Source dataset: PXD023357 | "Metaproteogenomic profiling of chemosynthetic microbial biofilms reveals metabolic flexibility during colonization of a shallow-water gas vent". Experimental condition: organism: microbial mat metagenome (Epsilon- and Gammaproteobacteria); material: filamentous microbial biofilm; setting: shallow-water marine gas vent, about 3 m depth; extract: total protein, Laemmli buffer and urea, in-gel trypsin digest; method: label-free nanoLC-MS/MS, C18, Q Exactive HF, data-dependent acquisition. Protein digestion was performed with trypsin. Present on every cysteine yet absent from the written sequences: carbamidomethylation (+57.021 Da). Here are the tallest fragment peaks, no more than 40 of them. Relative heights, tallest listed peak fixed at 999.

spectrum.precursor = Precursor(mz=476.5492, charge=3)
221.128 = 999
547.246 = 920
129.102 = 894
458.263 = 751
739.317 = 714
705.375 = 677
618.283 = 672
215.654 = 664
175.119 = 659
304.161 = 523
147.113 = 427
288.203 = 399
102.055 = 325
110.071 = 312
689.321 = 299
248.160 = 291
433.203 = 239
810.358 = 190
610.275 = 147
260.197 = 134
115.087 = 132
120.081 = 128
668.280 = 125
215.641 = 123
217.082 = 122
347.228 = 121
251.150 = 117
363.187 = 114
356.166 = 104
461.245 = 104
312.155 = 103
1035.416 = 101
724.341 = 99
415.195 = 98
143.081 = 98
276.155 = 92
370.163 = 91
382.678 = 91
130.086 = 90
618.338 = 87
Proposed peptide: AALHGCEAANEER
Estimated probability: 0.99
Explained intensity: 46%
Measured neutral mass: 1426.626 Da
Order not fixed by the main ion series: L3-H4, G5-C6
Assignments: {"102.055": "E immonium", "110.071": "H immonium", "115.087": "a2", "143.081": "b2", "175.119": "y1", "251.150": "int LH", "304.161": "y2", "370.163": "b7 2+", "415.195": "y3-H2O", "433.203": "y3", "547.246": "y4", "610.275": "b6", "618.283": "y5", "689.321": "y6", "739.317": "b7", "810.358": "b8", "1035.416": "y9"}